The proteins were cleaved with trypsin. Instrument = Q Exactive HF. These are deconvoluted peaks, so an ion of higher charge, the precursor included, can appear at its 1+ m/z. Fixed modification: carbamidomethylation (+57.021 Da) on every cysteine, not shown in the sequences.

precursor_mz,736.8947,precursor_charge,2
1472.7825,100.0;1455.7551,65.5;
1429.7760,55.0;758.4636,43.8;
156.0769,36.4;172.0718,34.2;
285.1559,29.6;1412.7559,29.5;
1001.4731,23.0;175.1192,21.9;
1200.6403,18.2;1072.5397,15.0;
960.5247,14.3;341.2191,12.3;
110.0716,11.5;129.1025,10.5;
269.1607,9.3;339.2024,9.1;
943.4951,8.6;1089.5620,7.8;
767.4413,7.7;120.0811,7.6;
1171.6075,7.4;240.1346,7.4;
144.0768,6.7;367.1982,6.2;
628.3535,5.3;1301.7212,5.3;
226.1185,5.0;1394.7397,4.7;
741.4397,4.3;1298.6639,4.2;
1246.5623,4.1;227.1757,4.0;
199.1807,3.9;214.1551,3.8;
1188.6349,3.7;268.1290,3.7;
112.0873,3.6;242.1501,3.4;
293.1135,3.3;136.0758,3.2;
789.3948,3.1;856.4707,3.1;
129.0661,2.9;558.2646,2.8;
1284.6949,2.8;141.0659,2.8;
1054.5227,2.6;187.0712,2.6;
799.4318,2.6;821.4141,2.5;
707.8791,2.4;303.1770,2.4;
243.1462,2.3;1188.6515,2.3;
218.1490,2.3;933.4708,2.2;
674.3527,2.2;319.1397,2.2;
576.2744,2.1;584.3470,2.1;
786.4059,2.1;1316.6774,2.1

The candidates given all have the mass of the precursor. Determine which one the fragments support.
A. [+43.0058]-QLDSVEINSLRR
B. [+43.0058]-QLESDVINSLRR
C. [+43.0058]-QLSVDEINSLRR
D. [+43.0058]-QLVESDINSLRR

D; [+43.0058]-QLVESDINSLRR.

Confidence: 85%
Peaks accounted for: immonium R-NH3 at 112.0873, a1 at 144.0768, b1 at 172.0718, y1 at 175.1192, b2-NH3 at 268.1290, b2 at 285.1559, b3-NH3 at 367.1982, y5-NH3 at 628.3535, y6-NH3 at 741.4397, y6 at 758.4636, y7-NH3 at 856.4707, y8-NH3 at 943.4951, y8 at 960.5247, y9-NH3 at 1072.5397, y9 at 1089.5620, y10-NH3 at 1171.6075, y10 at 1188.6349, y11-NH3 at 1284.6949, b11 at 1298.6639, y11 at 1301.7212, precursor at 1472.7825